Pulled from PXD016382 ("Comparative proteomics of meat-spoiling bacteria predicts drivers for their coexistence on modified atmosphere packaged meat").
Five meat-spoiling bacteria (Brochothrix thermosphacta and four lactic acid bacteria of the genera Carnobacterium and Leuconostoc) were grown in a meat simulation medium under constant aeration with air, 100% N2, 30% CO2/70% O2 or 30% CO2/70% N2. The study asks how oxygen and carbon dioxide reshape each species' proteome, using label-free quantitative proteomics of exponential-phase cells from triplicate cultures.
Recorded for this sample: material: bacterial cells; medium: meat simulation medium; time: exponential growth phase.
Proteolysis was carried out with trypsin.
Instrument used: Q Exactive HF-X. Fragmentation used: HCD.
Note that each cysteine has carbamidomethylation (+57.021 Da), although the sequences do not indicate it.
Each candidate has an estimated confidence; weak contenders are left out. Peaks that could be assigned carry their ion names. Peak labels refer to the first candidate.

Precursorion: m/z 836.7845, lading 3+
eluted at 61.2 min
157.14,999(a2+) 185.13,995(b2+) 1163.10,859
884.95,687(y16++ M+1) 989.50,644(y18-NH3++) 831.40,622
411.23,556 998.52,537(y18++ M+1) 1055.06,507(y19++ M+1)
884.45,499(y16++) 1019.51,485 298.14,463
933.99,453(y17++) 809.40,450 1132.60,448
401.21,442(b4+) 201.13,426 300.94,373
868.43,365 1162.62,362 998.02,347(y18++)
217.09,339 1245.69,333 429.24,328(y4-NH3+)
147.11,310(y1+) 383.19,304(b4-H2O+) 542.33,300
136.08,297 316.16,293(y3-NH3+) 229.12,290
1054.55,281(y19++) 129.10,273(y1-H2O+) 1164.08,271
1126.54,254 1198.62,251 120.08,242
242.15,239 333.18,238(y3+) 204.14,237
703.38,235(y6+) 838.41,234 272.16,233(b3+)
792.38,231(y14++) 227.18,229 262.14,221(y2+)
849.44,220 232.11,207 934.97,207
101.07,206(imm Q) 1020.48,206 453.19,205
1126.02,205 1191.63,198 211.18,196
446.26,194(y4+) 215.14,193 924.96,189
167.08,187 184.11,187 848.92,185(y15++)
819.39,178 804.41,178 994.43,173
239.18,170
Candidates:
- LASEIQVAIEGHDLETVQELADK (prob. 90%)
Modifications: none | Monoisotopic mass: 2507.2755 Da | Share of listed intensity explained: 45% | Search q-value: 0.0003 | Protein: Organic hydroperoxide resistance protein (CKN69_08825, A0A2R7ZW27) | Position in protein: 96-118 | Observed mass: 2507.332 Da | Order taken from the database: L1-A2, E10-V17, Q18-E19
Apparently also in the isolation window: DISIILNTTLENAEK, charge 2, m/z 837.46; its peaks: b2+ 229.12, b5+ 542.33, y9+ 1019.51, y10+ 1132.60, y11+ 1245.69